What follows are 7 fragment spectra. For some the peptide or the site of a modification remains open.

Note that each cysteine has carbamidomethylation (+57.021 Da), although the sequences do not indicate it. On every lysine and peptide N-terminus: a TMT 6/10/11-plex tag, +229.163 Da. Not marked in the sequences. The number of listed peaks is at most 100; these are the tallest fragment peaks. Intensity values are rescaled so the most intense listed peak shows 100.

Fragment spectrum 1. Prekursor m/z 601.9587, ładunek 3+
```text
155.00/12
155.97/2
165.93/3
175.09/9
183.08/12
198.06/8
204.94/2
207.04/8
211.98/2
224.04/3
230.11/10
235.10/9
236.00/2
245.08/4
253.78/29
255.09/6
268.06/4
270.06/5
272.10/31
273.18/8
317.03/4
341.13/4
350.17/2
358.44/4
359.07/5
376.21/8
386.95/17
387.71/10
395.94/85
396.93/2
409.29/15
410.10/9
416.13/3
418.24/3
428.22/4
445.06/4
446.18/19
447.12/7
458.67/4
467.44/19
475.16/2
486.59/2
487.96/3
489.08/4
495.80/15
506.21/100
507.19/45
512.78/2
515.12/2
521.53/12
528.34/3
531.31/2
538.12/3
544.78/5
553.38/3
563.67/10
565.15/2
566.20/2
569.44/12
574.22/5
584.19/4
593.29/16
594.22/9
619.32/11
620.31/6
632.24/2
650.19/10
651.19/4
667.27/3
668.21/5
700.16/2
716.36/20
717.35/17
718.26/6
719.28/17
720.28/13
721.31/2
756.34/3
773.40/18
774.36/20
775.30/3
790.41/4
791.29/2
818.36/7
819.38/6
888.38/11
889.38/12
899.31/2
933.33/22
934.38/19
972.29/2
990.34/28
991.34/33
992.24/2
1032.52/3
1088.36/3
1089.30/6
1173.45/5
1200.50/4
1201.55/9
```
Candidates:
- SEFGS(ph)VDGPLPHPR, probability 99%
Peak assignments: 506.21 is y(4) | 507.19 is y(4) iso1 | 272.10 is y(2) | 253.78 is y(4)²⁺ | 990.34 is b(8)-H3PO4 | 933.33 is b(7)-H3PO4 | 716.36 is y(6) | 446.18 is b(2) | 467.44 is b(7)-H3PO4²⁺ | 773.40 is y(7) | 719.28 is b(5)-H3PO4 | 593.29 is b(3) | 409.29 is y(3) or b(5)²⁺ | 495.80 is b(8)-H3PO4²⁺ | 619.32 is y(5) | 888.38 is y(8) | 650.19 is b(4) | 175.09 is y(1) | 447.12 is b(2) iso1 | 818.36 is b(6)-H3PO4 | 255.09 is y(2)-NH3 | 651.19 is b(4) iso1 | 1200.50 is b(10)-H3PO4 | 428.22 is b(2)-H2O | 418.24 is a(2) | 1088.36 is b(8) | 632.24 is b(4)-H2O

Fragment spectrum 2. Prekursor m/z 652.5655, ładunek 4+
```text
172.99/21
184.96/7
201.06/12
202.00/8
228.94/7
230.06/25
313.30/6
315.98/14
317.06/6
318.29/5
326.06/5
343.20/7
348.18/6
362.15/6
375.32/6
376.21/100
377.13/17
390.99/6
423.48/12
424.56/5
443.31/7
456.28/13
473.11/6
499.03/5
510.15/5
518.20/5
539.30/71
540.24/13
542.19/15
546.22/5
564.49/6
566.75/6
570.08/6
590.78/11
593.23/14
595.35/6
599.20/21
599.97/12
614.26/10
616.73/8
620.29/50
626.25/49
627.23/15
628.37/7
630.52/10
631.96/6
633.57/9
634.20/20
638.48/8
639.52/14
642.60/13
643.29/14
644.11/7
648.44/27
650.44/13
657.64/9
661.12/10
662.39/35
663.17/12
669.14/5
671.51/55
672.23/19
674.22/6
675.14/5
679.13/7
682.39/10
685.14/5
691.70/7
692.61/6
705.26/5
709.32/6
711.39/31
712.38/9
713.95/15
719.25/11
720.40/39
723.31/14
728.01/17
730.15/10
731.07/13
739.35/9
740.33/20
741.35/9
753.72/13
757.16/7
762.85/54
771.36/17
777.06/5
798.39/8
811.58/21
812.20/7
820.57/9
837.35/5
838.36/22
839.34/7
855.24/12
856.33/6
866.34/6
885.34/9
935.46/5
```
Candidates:
- IIHGS(ph)ESM(ox)DSGISLDNSYK, probability 65%
- IIHGSES(ph)M(ox)DSGISLDNSYK, probability 30%
Peak assignments for the first candidate: 376.21 is y(1) | 539.30 is y(2) | 671.51 is b(11)-H3PO4²⁺ | 626.25 is y(3) | 720.40 is b(11)²⁺ | 711.39 is b(11)-H2O²⁺ | 838.36 is y(5)-NH3 | 599.20 is b(9)-H3PO4²⁺ | 740.33 is y(4) | 728.01 is b(12)-H3PO4²⁺ | 771.36 is b(13)-H3PO4²⁺ | 377.13 is y(1) iso1 | 627.23 is y(3) iso1 | 593.23 is b(3) | 723.31 is y(4)-NH3 | 540.24 is y(2) iso1 | 650.44 is b(4) | 456.28 is b(2) | 855.24 is y(5) | 590.78 is b(8)²⁺ | 885.34 is b(15)-H3PO4²⁺ | 741.35 is y(4) iso1 | 820.57 is b(13)²⁺ | 343.20 is b(1) | 691.70 is b(10)²⁺ | 839.34 is y(5)-NH3 iso1 | 856.33 is y(5) iso1 | 935.46 is b(7)-H3PO4 | 837.35 is y(5)-H2O

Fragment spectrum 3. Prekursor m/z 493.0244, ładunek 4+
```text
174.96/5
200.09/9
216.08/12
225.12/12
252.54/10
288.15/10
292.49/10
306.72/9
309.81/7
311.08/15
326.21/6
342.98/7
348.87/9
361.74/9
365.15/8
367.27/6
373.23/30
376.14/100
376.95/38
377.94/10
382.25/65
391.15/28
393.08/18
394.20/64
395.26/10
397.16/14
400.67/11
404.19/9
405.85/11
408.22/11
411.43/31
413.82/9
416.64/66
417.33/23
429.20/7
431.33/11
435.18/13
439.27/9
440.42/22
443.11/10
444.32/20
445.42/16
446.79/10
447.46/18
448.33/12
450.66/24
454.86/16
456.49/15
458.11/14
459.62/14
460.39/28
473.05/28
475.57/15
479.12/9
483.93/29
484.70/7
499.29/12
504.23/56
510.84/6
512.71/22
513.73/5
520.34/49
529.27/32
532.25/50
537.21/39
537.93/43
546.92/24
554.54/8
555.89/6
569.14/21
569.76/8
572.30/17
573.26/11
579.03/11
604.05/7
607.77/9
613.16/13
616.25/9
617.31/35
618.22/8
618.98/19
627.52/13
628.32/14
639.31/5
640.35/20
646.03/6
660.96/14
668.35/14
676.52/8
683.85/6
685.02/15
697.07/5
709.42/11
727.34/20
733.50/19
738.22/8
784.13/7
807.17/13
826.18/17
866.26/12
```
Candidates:
- IDS(ph)LSAQLSQLQK, probability 65%
- IDSLS(ph)AQLSQLQK, probability 35%
Peak assignments for the first candidate: 376.14 is y(1) | 416.64 is y(5)²⁺ | 504.23 is y(2) | 520.34 is b(8)-H3PO4²⁺ | 537.21 is y(7)²⁺ | 617.31 is y(3) | 512.71 is b(7)²⁺ | 640.35 is b(4)-H3PO4 | 727.34 is b(5)-H3PO4 or y(4)-H2O | 733.50 is b(11)²⁺ | 458.11 is b(2) | 616.25 is y(9)²⁺ | 618.22 is y(3) iso1 | 738.22 is b(4) | 342.98 is b(1)

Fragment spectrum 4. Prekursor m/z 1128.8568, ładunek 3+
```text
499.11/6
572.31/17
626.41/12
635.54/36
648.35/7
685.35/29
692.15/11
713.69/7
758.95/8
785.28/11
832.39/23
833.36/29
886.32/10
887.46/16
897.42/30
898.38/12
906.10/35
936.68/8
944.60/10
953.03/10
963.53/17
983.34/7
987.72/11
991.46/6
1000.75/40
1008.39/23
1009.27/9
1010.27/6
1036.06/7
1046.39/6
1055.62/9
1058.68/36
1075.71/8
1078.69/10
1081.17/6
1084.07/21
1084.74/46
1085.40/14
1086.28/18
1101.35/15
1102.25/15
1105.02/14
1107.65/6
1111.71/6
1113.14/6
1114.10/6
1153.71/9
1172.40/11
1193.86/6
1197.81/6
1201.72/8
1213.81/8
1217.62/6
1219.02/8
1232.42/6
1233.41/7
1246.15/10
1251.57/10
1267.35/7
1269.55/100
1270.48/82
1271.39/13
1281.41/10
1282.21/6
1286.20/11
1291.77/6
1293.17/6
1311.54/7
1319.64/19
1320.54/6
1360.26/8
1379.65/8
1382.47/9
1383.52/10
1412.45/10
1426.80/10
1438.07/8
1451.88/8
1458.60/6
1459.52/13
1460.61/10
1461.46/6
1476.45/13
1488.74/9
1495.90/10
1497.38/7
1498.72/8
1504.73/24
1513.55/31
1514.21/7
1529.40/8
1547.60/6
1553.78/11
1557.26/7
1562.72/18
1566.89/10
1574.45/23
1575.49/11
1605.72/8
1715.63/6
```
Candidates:
- ASALLFS(ph)SDEEDQWNIPASQTHLASDSR, probability 50%
- ASALLFSS(ph)DEEDQWNIPASQTHLASDSR, probability 50%
Peak assignments for the first candidate: 1269.55 is y(12) | 1270.48 is y(12) iso1 | 1058.68 is b(16)²⁺ | 635.54 is y(12)²⁺ | 906.10 is y(16)²⁺ | 1513.55 is b(26)-H3PO4²⁺ | 685.35 is b(5) | 1504.73 is b(25)²⁺ | 1574.45 is b(12) | 832.39 is b(6) | 1086.28 is b(8) | 572.31 is b(4) | 963.53 is y(17)²⁺ | 1101.35 is y(10) | 1459.52 is b(11) | 1476.45 is b(12)-H3PO4 | 1172.40 is y(11) | 1575.49 is b(12) iso1 | 785.28 is y(7) | 1251.57 is b(21)-H3PO4²⁺ or y(12)-H2O | 1460.61 is b(11) iso1 | 886.32 is y(8) | 953.03 is b(15)-H3PO4²⁺ | 1382.47 is y(13) | 1605.72 is b(27)²⁺ | 648.35 is y(6) | 1232.42 is b(10)-H3PO4

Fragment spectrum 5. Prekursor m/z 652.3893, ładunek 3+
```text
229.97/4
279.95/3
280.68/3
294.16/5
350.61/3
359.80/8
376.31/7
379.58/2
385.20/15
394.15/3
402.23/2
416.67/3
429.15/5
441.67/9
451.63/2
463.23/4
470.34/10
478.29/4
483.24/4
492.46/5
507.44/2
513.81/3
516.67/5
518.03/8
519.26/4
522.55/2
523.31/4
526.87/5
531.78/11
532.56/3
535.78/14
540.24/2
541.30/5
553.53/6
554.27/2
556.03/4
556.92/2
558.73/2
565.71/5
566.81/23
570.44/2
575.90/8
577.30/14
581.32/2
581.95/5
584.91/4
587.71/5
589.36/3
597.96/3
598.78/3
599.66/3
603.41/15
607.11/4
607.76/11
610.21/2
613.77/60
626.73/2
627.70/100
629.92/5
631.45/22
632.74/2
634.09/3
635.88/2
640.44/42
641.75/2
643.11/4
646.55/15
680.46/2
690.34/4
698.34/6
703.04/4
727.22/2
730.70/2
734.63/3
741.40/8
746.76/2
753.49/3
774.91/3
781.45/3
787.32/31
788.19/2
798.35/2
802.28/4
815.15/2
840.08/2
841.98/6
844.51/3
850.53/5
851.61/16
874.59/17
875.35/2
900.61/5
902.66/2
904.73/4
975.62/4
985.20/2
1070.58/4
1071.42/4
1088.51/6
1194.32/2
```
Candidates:
- KLS(ph)LTSPLNSK, probability 99%
Peak assignments: 787.32 is y(5) | 874.59 is y(6) | 646.55 is precursor-H2O³⁺ | 385.20 is b(3)-H3PO4²⁺ or y(5)-H2O²⁺ | 577.30 is y(3) | 535.78 is b(6)-H3PO4²⁺ or y(8)-H2O²⁺ | 441.67 is b(4)-H3PO4²⁺ | 741.40 is b(10)-H3PO4²⁺ | 376.31 is y(1) | 1088.51 is y(8) | 492.46 is b(5)-H3PO4²⁺ | 690.34 is y(4) | 975.62 is y(7) | 463.23 is y(2) | 788.19 is y(5) iso1

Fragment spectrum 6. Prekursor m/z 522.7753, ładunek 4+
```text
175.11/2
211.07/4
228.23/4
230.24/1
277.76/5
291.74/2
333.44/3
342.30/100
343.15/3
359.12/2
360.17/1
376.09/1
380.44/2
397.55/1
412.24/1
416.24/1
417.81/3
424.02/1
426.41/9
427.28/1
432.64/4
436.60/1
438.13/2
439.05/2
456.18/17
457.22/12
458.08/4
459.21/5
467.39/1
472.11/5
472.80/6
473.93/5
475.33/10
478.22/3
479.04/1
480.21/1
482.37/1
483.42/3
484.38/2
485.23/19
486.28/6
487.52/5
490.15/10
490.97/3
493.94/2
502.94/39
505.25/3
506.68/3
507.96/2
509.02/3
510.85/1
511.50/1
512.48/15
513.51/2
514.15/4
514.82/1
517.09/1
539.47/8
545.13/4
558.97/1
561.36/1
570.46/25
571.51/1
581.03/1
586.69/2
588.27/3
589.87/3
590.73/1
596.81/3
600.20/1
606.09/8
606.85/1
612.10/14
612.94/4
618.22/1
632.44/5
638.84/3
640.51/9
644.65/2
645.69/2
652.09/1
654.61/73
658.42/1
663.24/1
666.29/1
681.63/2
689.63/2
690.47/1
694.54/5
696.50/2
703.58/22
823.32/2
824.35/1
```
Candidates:
- SVS(ph)PLRPETEARPPSR, probability 95%
Peak assignments: 654.61 is b(10)-H3PO4²⁺ | 502.94 is y(13)³⁺ | 570.46 is y(10)²⁺ | 703.58 is b(10)²⁺ | 485.23 is b(3)-H3PO4 | 456.18 is y(4) | 612.10 is y(5) | 426.41 is b(6)-H3PO4²⁺ | 606.09 is b(15)-H3PO4³⁺ | 539.47 is b(8)-H3PO4²⁺ | 486.28 is b(3)-H3PO4 iso1 | 612.94 is y(5) iso1 | 588.27 is b(8)²⁺ | 589.87 is b(9)-H3PO4²⁺

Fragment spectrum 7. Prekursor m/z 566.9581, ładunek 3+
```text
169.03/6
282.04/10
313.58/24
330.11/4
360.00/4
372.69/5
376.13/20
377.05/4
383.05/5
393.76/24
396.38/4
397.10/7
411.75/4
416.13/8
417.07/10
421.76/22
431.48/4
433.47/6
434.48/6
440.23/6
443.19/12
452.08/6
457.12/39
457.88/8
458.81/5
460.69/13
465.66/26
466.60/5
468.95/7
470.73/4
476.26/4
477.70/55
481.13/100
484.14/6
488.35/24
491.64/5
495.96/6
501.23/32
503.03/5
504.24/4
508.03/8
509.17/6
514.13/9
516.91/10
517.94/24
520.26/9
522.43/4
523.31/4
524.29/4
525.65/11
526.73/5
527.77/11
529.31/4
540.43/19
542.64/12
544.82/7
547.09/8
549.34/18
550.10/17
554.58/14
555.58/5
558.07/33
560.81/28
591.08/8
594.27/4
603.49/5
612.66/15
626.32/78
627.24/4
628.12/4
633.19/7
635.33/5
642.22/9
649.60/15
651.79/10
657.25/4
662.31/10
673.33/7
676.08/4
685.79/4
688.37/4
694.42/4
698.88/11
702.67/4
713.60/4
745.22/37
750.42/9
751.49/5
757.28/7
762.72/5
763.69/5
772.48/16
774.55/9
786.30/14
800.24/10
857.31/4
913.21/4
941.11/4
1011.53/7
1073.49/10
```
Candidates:
- S(ph)PPPGPACPLLQR, probability 99%
Peak assignments: 626.32 is y(5) | 477.70 is y(8)²⁺ | 457.12 is b(7)²⁺ | 745.22 is b(5) | 488.35 is b(8)-H3PO4²⁺ | 313.58 is y(5)²⁺ | 393.76 is y(6)²⁺ | 421.76 is b(6)²⁺ | 554.58 is y(10)²⁺ | 786.30 is y(6) | 698.88 is b(11)²⁺ | 651.79 is y(12)²⁺ | 1073.49 is b(8) | 642.22 is b(10)²⁺ | 416.13 is y(3) | 591.08 is b(3) | 1011.53 is y(9) | 397.10 is b(1) | 372.69 is b(6)-H3PO4²⁺ | 913.21 is b(7) | 529.31 is y(4) | 857.31 is y(7) | 627.24 is y(5) iso1 | 688.37 is b(4)

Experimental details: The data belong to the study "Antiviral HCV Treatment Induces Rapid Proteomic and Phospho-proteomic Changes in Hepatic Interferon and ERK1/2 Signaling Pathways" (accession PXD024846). Sampled organism(s): Homo sapiens. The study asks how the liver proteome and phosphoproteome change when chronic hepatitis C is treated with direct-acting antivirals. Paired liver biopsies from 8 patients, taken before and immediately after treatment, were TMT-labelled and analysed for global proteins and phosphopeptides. Acquisition was done on Orbitrap Fusion. Expect fragment mass errors of up to 0.5 m/z.